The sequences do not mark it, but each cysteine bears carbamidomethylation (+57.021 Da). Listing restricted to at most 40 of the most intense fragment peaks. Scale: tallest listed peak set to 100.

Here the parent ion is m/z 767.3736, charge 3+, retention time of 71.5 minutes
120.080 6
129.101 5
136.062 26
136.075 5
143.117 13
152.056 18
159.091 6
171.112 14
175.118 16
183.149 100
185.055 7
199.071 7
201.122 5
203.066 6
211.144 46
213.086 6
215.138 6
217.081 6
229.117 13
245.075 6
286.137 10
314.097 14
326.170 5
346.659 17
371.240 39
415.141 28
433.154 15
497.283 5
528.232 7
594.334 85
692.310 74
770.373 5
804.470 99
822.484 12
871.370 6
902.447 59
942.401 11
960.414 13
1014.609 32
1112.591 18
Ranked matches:
1) DSETIEDVAVEPLPLPGS(+79.97)PVR | 90%
Modifications: phosphorylation on S18; Elemental formula: C97H159N24O38P; Explained intensity: 90%; Cleavages seen: 8 of 20; Protein: 40S small subunit processome assembly factor 1 (Fsaf1, Q8CIL4); Residues the ladder does not order: D1-S2, E3-T4, I5-A9, V10-E11, P12-L13, P14-L15, P16-S18, P19-V20
What each peak is:
  143.117 int. VA-28
  171.112 int. VA
  175.118 y1
  183.149 int. PL-28
  185.055 b2-18
  199.071 int. SE-18
  201.122 int. VE-28
  203.066 b2
  211.144 int. PL
  215.138 int. TI
  217.081 int. SE
  229.117 int. VE
  245.075 int. ED
  286.137 int. DVA
  314.097 b3-18
  326.170 int. VEP
  346.659 y6^2
  371.240 y3
  415.141 b4-18
  433.154 b4
  497.283 y5-98
  528.232 b5-18
  594.334 y6-98
  692.310 y6
  804.470 y8-98
  871.370 b8-18
  902.447 y8
  942.401 b9-18
  960.414 b9
  1014.609 y10-98
  1112.591 y10

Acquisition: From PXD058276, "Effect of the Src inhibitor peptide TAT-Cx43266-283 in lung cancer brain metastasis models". The sample originates from Mus musculus. Recorded for this sample: extract: phosphopeptides (titanium dioxide enrichment). The digest was prepared with trypsin. Instrument of acquisition: Q Exactive.